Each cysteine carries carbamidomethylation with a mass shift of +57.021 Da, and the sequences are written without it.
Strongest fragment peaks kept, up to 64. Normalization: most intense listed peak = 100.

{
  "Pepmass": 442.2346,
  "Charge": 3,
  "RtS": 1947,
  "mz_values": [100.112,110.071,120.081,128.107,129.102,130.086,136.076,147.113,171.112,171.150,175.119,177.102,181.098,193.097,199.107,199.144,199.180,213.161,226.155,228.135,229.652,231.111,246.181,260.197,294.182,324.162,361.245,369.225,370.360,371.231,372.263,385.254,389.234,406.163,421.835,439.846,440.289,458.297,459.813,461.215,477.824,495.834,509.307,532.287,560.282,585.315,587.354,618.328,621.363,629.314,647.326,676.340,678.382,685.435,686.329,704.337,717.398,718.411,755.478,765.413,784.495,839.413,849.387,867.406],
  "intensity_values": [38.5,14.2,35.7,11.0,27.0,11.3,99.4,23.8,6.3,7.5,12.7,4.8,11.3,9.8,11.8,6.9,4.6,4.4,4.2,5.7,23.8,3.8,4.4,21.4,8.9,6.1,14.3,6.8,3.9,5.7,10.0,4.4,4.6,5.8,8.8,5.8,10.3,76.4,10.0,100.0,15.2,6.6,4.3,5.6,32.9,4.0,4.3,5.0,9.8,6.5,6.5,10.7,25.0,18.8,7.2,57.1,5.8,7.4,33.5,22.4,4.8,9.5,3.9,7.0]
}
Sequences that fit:
- [Acetyl]-RFDVSGYPTLK | 50%
- [Acetyl]-RFDVSGYPTIK | 50%
Peak annotations for the first candidate: 461.215 -> b3+; 136.076 -> imm(Y); 458.297 -> y4+; 704.337 -> b6+; 120.081 -> imm(F); 560.282 -> b4+; 129.102 -> y1-H2O+; 678.382 -> y6+; 147.113 -> y1+; 229.652 -> y4++; 765.413 -> y7+; 260.197 -> y2+; 361.245 -> y3+; 199.107 -> internal-PT; 130.086 -> y1-NH3+; 181.098 -> internal-PT-H2O; 676.340 -> a6+; 440.289 -> y4-H2O+; 621.363 -> y5+; 686.329 -> b6-H2O+; 867.406 -> b7+; 171.112 -> internal-PT-CO; 324.162 -> b5++; 532.287 -> a4+; 849.387 -> b7-H2O+; 231.111 -> b3++

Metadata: Species sampled: Homo sapiens. The proteins had been digested by trypsin. Fragmentation | HCD.